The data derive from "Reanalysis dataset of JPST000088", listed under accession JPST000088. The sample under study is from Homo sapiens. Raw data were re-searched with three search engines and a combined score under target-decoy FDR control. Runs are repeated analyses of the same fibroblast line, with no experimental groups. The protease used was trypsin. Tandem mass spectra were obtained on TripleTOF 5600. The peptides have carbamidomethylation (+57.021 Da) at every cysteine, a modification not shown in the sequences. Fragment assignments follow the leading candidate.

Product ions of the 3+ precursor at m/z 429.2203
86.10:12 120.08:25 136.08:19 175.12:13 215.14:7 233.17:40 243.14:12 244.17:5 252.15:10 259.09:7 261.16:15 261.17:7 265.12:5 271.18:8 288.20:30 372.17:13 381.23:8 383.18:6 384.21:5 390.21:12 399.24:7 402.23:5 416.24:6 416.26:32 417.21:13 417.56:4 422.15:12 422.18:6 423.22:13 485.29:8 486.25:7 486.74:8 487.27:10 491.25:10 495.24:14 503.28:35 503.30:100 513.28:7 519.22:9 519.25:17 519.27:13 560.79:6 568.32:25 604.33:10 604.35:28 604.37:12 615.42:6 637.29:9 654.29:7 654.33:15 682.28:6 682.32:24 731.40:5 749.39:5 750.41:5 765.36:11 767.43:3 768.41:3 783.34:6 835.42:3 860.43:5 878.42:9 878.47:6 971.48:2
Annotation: y_1 (175.12), y_2 (288.20), y_3 (416.26), y_4++ (252.15), y_5 (604.35), y_6++ (384.21), b_2 (261.16), b_4 (519.25), b_5 (682.32), b_6 (783.34), y_3-NH3 (399.24), y_4-H2O (485.29), y_6-H2O (749.39), y_7-H2O (878.42), y_9-H2O++ (560.79), b_6-H2O (765.36), a_2 (233.17), a_4 (491.25), precursor-H2O+++ (423.22), imm(F) (120.08)
Call: FLEEYTSQLR (firm)
Chemical formula: C58H88N14O19 | Calculated monoisotopic mass: 1284.6350 Da | Precursor error: +3.1 ppm | Matched intensity: 39% | Cleavages seen: 7 of 9 | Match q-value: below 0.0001 | Species: Homo sapiens | Order not fixed by the main ion series: F1-L2